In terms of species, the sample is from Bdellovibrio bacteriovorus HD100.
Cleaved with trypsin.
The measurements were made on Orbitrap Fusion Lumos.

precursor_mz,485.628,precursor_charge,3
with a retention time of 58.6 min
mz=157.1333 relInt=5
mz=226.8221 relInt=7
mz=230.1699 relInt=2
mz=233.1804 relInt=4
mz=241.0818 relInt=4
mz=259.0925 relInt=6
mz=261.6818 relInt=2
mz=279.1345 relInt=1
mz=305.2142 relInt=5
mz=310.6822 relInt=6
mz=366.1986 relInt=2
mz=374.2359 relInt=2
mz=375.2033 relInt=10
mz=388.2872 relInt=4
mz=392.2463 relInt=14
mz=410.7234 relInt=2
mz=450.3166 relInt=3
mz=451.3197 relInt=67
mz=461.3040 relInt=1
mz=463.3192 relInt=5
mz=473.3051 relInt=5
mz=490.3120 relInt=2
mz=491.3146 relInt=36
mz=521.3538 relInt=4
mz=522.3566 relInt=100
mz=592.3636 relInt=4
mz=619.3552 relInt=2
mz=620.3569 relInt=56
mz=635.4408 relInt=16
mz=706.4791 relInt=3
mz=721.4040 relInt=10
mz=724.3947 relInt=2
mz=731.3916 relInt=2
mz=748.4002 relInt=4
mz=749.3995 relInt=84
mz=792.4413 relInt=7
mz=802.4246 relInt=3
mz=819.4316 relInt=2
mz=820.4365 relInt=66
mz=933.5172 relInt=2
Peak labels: 522.3566 y2, 749.3995 b4, 451.3197 y1, 820.4365 b5, 620.3569 b3, 491.3146 b2, 635.4408 y3, 392.2463 b1, 721.4040 a4, 792.4413 a5, 259.0925 internal-EE, 305.2142 cleaved tag, 473.3051 b2-18, 463.3192 a2, 241.0818 internal-EE-18, 592.3636 a3, 802.4246 b5-18, 706.4791 y4, 731.3916 b4-18, 261.6818 y2^2+, 933.5172 b6
Sequence: [TMTpro]-SVEEALAK[TMTpro]
P(correct): 99%
PTMs: a TMTpro tag on the N-terminus and a TMTpro tag on K8; Calculated mass: 1453.8637 Da; Bonds covered: 7 of 7; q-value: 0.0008; Protein: Lon protease 2 (lon2, Q6MGP8); Protein's organism: Bdellovibrio bacteriovorus